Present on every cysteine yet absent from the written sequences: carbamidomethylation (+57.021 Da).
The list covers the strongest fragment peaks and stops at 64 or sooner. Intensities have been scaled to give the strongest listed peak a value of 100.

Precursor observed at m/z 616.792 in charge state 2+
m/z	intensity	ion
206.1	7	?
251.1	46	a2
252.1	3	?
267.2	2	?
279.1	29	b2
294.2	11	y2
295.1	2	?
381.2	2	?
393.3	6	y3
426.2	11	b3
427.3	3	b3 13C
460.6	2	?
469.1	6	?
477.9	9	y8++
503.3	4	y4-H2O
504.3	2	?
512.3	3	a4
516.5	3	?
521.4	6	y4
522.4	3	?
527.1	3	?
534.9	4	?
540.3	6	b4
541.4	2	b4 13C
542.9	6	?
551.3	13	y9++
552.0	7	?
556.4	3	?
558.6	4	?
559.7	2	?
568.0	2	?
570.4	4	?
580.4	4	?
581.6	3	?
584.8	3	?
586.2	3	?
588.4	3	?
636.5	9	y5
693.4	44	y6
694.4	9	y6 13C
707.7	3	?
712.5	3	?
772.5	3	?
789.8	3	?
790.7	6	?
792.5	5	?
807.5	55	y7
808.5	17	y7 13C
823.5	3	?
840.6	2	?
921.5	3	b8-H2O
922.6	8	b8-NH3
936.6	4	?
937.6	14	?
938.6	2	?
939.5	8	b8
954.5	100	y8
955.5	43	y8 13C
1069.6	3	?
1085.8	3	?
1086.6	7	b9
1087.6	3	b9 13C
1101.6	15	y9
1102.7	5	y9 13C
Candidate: MFFNGDQVFK, firm
Mods: none | Molecular formula: C58H81N13O15S | Theoretical neutral mass: 1231.5696 Da | Share of listed intensity explained: 77% | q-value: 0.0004 | Taxon: Mesomycoplasma hyopneumoniae

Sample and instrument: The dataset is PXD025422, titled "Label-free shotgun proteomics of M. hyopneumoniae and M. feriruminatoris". The study covers Mesomycoplasma hyopneumoniae 232 and Mycoplasma feriruminatoris. Cleaved with trypsin. Acquisition details: instrument LTQ Orbitrap Velos, fragmentation CID. The fragment scans are low resolution (about ±0.5 m/z).